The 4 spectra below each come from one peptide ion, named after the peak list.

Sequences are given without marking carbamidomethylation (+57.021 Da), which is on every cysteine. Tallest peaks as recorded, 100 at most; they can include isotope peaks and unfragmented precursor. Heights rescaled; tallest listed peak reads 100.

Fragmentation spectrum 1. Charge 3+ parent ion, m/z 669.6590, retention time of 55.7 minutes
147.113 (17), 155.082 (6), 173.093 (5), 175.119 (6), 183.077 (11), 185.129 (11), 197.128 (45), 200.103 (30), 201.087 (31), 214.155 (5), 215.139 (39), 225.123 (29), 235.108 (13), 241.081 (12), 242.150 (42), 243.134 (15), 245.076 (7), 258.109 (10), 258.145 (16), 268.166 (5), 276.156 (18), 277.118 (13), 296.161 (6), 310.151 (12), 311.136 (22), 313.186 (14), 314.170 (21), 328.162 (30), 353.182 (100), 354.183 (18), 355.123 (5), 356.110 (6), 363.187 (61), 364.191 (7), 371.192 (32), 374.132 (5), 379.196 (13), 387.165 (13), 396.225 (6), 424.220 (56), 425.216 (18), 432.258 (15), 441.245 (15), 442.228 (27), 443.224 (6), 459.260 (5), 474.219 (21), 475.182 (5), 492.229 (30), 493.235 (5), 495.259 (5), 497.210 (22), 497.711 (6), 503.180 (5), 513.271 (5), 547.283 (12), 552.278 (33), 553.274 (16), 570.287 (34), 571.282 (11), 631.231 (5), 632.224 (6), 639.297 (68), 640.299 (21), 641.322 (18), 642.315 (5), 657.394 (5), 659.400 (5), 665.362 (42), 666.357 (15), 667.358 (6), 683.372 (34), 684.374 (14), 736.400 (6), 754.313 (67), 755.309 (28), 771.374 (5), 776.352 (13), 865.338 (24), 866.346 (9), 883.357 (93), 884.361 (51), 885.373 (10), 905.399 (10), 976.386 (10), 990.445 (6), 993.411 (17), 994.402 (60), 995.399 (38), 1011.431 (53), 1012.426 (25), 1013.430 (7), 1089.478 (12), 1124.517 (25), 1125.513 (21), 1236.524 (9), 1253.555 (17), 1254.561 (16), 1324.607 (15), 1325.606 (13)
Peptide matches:
1) ELQAQIAELQEDFESEK | very high
Bond coverage: 14 of 16; Protein: Myosin-10 (MYH10, P35580); Neutral mass: 2005.955 Da
Peak annotations:
y1	147.113
y3-H2O²⁺	173.093
int AE-H2O	183.077
int IA	185.129
int QA	200.103
int AE	201.087
int LQ-CO	214.155
a2	215.139
b2-H2O	225.123
int LQ	242.150
b2	243.134
int ED	245.076
int QE	258.109
y2-H2O	258.145
y2	276.156
int FE	277.118
int IAE-H2O	296.161
int LQA	313.186
int IAE	314.170
int QAQ	328.162
b3-H2O	353.182
b3-H2O isotope	354.183
y3	363.187
y3 isotope	364.191
b3	371.192
b4-H2O	424.220
int LQAQ	441.245
b4	442.228
y4-H2O	474.219
y4	492.229
y4 isotope	493.235
y8-H2O²⁺	497.210
y8-H2O²⁺ isotope	497.711
b5-H2O	552.278
b5	570.287
y5	639.297
y5 isotope	640.299
b6-H2O	665.362
b6	683.372
b6 isotope	684.374
b7-H2O	736.400
y7	883.357
y7 isotope	884.361
y8-H2O	993.411
y8-NH3	994.402
y8-NH3 isotope	995.399
y8	1011.431
y8 isotope	1012.426
y8 2nd isotope	1013.430
y9	1124.517
y9 isotope	1125.513
y10-NH3	1236.524
y10	1253.555
y10 isotope	1254.561
y11	1324.607
y11 isotope	1325.606

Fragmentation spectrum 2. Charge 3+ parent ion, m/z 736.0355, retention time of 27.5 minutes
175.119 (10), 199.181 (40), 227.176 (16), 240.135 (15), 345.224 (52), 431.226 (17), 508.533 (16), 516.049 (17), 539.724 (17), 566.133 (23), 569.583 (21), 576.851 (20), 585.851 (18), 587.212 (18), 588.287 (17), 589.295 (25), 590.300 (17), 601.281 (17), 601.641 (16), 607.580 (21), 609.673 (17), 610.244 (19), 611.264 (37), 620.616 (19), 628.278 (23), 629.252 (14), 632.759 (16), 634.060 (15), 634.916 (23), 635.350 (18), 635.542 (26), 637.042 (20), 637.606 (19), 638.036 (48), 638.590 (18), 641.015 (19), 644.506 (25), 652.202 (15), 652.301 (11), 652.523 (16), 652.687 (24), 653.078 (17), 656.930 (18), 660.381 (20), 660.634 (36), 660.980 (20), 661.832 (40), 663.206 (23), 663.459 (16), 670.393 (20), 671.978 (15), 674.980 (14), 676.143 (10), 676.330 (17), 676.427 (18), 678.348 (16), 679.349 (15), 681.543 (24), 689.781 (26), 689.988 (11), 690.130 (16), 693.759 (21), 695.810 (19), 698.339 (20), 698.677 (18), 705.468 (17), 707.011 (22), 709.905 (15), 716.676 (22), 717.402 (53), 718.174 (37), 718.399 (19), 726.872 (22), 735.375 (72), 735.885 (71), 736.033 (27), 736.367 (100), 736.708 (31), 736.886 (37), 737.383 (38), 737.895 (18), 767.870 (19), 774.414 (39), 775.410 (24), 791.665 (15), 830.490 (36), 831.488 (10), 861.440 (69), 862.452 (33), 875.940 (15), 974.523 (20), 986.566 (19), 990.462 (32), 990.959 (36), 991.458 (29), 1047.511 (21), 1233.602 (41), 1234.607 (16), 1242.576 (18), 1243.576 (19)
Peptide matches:
1) ILDDSKDSVGDSLSGKEDLGR | very high
Bond coverage: 10 of 20; Protein: MAX gene-associated protein (MGA, Q8IWI9); Neutral mass: 2205.085 Da
Peak annotations:
y1	175.119
a2	199.181
b2	227.176
y3	345.224
y8²⁺	431.226
y5	589.295
y5 isotope	590.300
y20³⁺	698.339
y20³⁺ isotope	698.677
prec³⁺	736.033
y15²⁺	767.870
y7	774.414
y7 isotope	775.410
y8	861.440
y9	974.523
y19²⁺	990.462
y19²⁺ isotope	990.959
y19²⁺ 2nd isotope	991.458
y12	1233.602
y12 isotope	1234.607

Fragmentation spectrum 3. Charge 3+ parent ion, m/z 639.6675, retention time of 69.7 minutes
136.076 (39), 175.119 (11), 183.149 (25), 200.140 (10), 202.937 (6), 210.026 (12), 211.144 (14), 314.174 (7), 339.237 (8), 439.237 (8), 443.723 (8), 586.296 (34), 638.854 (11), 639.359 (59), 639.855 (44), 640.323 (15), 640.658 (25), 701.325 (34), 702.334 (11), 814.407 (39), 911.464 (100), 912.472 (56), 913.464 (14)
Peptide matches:
1) YGPIVDVYVPLDFYTR | high
Bond coverage: 6 of 15; Protein: Serine/arginine-rich splicing factor 10 (SRSF10, O75494); Neutral mass: 1915.981 Da
Peak annotations:
imm Y	136.076
y1	175.119
int PI-CO	183.149
int PI	211.144
y3	439.237
y4	586.296
y5	701.325
y5 isotope	702.334
y6	814.407
y7	911.464
y7 isotope	912.472

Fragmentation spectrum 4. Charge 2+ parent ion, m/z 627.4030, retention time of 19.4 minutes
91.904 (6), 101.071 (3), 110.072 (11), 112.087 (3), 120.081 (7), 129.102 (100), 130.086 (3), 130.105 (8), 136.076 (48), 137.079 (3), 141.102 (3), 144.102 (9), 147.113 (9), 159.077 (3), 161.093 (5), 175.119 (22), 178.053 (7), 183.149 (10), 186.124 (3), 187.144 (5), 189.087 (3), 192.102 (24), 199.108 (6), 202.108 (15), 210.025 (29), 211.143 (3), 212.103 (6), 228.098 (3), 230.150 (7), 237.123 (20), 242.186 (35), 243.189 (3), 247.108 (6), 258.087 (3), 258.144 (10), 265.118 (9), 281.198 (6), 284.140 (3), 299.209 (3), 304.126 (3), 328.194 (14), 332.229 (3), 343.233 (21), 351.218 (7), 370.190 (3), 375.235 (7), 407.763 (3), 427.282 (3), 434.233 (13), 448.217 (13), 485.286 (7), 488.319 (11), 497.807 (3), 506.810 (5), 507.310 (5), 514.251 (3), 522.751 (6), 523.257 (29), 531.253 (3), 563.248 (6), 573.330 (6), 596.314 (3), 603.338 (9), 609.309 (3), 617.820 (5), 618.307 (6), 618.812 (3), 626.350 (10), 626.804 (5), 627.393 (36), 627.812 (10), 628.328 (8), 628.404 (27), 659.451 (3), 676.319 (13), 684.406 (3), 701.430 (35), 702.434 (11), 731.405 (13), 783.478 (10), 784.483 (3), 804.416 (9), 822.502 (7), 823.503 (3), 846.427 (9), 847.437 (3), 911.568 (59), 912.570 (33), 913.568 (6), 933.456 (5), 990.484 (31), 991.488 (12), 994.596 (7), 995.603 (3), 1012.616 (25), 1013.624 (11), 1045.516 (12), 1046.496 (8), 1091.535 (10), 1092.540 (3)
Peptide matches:
1) IKTPIPTSLRK | very high
Bond coverage: 5 of 10; Protein: Large ribosomal subunit protein uL14m (MRPL14, Q6P1L8); Neutral mass: 1252.791 Da
Peak annotations:
imm R-NH3	112.087
y1-H2O	129.102
y1-NH3	130.086
y1-H2O isotope	130.105
y1	147.113
b2	242.186
b2 isotope	243.189
b3	343.233
y6²⁺	351.218
y7²⁺	407.763
y9-H2O²⁺	497.807
y9²⁺	506.810
y9²⁺ isotope	507.310
y6-NH3	684.406
y6	701.430
y6 isotope	702.434
y8	911.568
y8 isotope	912.570
y8 2nd isotope	913.568
y9-H2O	994.596
y9-H2O isotope	995.603
y9	1012.616
y9 isotope	1013.624

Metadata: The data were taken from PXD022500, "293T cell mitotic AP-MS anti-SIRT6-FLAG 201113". Species of origin: Homo sapiens. Conditions of this sample: strain: HEK293T; material: cells; treatment: paclitaxel (mitotic arrest); time: mitosis; medium: DMEM with 10% fetal bovine serum; extract: anti-FLAG immunoprecipitation, in-gel digest. Peptides were generated by digestion with trypsin. Data were collected with HCD fragmentation on Q Exactive HF.